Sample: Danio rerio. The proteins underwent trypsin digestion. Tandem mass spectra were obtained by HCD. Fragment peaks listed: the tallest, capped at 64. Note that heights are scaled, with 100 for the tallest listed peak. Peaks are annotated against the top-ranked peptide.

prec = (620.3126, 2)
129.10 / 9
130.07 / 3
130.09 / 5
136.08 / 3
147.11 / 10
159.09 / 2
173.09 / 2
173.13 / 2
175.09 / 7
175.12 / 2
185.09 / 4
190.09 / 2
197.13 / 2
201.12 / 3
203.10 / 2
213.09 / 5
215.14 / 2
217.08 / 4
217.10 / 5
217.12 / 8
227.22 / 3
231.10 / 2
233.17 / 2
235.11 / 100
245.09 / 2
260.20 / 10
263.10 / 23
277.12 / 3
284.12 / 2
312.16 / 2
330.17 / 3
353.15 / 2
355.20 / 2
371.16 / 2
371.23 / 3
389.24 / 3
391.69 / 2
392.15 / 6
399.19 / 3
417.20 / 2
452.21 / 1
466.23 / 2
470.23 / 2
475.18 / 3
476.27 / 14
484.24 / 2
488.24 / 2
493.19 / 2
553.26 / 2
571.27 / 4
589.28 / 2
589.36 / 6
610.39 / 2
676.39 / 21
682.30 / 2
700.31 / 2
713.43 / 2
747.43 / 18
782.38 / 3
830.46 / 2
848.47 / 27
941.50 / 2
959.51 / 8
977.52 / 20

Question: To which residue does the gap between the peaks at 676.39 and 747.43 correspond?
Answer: Gap of 71.04 observed, consistent with residue mass 71.04 for alanine (A).

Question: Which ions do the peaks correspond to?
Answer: y(1) 147.11 | y(2) 260.20 | y(3) 389.24 | y(4) 476.27 | y(5) 589.36 | y(6) 676.39 | y(7) 747.43 | y(8) 848.47 | y(9) 977.52 | b(2) 263.10 | b(3) 392.15 | b(4) 493.19 | y(1)-H2O 129.10 | y(1)-NH3 130.09 | y(3)-H2O 371.23 | y(8)-H2O 830.46 | y(9)-H2O 959.51 | b(2)-H2O 245.09 | b(4)-H2O 475.18 | a(2) 235.11 | int. TA 173.09 | int. SL-CO 173.13 | int. SL 201.12 | int. ET-CO 203.10 | int. ET-H2O 213.09 | int. SE 217.08 | int. ET 231.10 | int. FE 277.12 | int. LSE-H2O 312.16 | int. LSE 330.17 | int. SLSE 417.20

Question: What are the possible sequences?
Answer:
* DFETASLSEIK	0.99